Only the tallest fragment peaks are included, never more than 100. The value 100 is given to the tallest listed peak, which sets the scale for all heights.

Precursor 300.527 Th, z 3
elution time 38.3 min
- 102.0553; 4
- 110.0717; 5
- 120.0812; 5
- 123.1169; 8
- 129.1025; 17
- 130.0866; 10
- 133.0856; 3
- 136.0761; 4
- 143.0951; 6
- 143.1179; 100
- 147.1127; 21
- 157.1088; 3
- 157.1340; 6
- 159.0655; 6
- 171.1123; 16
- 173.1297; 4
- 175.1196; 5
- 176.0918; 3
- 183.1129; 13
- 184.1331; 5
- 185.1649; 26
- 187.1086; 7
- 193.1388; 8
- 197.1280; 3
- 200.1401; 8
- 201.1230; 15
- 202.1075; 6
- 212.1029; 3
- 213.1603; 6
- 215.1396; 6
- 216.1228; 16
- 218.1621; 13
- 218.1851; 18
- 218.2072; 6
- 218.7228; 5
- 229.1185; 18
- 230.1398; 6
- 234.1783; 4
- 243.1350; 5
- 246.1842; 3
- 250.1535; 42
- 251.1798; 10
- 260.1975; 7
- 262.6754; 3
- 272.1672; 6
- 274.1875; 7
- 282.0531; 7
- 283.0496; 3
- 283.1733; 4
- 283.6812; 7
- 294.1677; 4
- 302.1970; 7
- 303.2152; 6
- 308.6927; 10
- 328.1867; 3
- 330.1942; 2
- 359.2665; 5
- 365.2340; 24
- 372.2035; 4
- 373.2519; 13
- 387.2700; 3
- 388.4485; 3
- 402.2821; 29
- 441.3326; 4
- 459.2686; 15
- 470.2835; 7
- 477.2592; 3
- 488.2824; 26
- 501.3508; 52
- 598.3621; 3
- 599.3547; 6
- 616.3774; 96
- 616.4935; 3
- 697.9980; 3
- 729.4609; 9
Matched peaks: y1 = 147.11, y2 = 303.22, y3 = 402.28, y4 = 501.35, y4^2 = 251.18, y5 = 616.38, y5^2 = 308.69, y6 = 729.46, y6^2 = 365.23, b2 = 171.11, y1-18 = 129.10, y1-17 = 130.09, y5-18 = 598.36, y5-17 = 599.35, a2 = 143.12, VL-28 internal = 185.16, LD-28 internal = 201.12, VL internal = 213.16, LD internal = 229.12, VLD internal = 328.19
Interpretation: AVLDVVRK (prob. 0.99)
Molecular formula: C40H74N12O11 | Calculated monoisotopic mass: 898.5600 Da | Share of listed intensity explained: 55% | Bond coverage: 6 of 7 | Protein's organism: Mus musculus | Observed mass: 898.559 Da | Termini: one end was not made by the enzyme | Stretches of unproven order: A1-V2

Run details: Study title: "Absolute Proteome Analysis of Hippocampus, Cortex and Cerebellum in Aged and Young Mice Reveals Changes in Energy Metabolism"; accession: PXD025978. Organism: Mus musculus. Label-free total protein approach proteomics comparing young (1 month) and aged (22 month) mouse brains. Hippocampus, frontal cortex and cerebellum from five animals per age group were analysed to assess age-related changes in energy metabolism and neurotransmission proteins. Digestion was done with trypsin. Peptides were fragmented with HCD and the spectra were recorded on Q Exactive HF.